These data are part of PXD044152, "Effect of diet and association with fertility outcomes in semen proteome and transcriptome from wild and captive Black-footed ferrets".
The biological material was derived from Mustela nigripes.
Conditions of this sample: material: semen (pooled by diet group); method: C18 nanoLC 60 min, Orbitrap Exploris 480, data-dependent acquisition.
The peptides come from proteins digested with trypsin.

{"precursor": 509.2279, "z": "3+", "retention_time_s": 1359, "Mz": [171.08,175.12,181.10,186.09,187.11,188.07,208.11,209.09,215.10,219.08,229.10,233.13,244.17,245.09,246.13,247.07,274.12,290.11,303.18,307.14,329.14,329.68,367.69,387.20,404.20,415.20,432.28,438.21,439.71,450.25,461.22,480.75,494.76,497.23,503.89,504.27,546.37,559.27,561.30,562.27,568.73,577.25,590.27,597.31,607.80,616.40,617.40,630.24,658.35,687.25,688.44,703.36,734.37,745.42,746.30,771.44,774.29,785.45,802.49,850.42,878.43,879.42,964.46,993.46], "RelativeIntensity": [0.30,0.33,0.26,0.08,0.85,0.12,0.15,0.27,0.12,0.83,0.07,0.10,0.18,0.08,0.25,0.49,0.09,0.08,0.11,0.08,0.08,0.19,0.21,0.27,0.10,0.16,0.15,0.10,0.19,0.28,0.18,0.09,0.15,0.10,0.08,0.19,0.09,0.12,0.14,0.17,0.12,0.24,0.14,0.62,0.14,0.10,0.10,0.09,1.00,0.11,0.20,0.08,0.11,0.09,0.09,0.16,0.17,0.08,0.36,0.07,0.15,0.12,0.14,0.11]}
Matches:
* QPFC[+57.0215]DGSHFFQR (0.99)
Modified residues: carbamidomethylation on C4; Elemental formula: C68H92N20O19S; Matched intensity: 27%; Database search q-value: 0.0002; Residues the ladder does not order: Q1-F3, G6-S7
Peak annotations: y1 = 175.12; y2 = 303.18; y3 = 450.25; y4 = 597.31; y5 = 734.37; y5++ = 367.69; y7 = 878.43; y7++ = 439.71; y8 = 993.46; y8++ = 497.23; y9++ = 577.25; y9-NH3++ = 568.73; b2-H2O = 208.11; b2-NH3 = 209.09; b5-H2O = 630.24; b6-H2O = 687.25; b7-H2O = 774.29